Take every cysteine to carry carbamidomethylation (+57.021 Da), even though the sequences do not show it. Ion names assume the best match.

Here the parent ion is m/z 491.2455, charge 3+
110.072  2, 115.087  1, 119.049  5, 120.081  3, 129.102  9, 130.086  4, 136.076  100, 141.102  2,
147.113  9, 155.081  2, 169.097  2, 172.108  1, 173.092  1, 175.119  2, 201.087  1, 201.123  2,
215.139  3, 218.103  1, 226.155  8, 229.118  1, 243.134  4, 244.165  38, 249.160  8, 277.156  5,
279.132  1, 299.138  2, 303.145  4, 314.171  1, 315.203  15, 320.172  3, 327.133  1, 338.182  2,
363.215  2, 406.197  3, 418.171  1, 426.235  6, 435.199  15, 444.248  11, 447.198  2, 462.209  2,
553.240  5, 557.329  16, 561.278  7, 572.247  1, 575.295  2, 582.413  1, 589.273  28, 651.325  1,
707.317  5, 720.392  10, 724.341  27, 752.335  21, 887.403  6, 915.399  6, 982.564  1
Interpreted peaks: 136.076 is imm Y | 244.165 is y2 | 589.273 is b5 | 724.341 is a6 | 752.335 is b6 | 557.329 is y5 | 435.199 is b3 | 315.203 is y3 | 444.248 is y4 | 720.392 is y6 | 147.113 is y1 | 129.102 is y1-H2O | 249.160 is internal YL-CO | 226.155 is y2-H2O | 561.278 is a5 | 426.235 is y4-H2O | 915.399 is b7 | 887.403 is a7 | 277.156 is internal YL | 303.145 is b2-NH3 | 130.086 is y1-NH3 | 243.134 is internal LE | 320.172 is b2 | 406.197 is internal YLE | 215.139 is internal LE-CO | 299.138 is internal YY-CO | 169.097 is internal AP | 155.081 is internal PG | 141.102 is internal AP-CO | 418.171 is b3-NH3 | 218.103 is b3^2+ | 201.087 is internal EA | 314.171 is internal LEA | 173.092 is internal EA-CO | 327.133 is internal YY | 572.247 is b5-NH3
Proposed peptide: YRDPGYYLEAPK (confidence 0.99)
Mods: none
Formula: C69H98N16O20
Intensity explained: 91%
Cleavages seen: 9 of 11
Measured neutral mass: 1470.715 Da
Residues whose order the peaks leave open: Y1-R2, P4-G5

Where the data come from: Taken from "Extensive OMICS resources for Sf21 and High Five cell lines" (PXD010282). Organisms in this study: Spodoptera frugiperda and Trichoplusia ni. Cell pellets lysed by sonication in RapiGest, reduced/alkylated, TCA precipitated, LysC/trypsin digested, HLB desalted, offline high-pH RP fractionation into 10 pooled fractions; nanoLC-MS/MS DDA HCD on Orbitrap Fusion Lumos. Experimental condition: strain: Sf21; material: cells; extract: tryptic peptides, high pH reversed-phase prefractionated; method: MaxQuant Andromeda peak list, HCD FTMS. The peptides result from digestion with trypsin. Note that fragments of known charge are reported as if singly charged.